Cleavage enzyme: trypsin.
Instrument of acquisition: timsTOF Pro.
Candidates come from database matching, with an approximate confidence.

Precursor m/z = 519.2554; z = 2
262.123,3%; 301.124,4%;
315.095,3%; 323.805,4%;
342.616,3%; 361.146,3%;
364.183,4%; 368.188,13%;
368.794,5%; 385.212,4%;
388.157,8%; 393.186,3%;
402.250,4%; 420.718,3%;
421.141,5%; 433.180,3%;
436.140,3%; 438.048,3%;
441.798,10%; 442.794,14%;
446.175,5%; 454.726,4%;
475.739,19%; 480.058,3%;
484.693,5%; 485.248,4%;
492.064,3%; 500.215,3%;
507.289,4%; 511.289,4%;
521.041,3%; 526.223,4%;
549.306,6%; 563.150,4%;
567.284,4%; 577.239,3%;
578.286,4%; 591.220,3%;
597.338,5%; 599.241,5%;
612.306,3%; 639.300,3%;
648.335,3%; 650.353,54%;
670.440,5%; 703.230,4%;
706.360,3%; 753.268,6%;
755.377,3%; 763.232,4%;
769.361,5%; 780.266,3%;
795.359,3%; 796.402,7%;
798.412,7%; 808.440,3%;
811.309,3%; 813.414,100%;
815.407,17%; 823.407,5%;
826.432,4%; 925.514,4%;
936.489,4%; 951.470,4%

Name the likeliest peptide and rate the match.
SHYTFNLR [99%]

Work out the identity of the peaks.
mz,ion
301.124,int(HY)
385.212,y3-NH3
388.157,b3
475.739,y7^2+
526.223,int(YTFN)
549.306,y4
650.353,y5
813.414,y6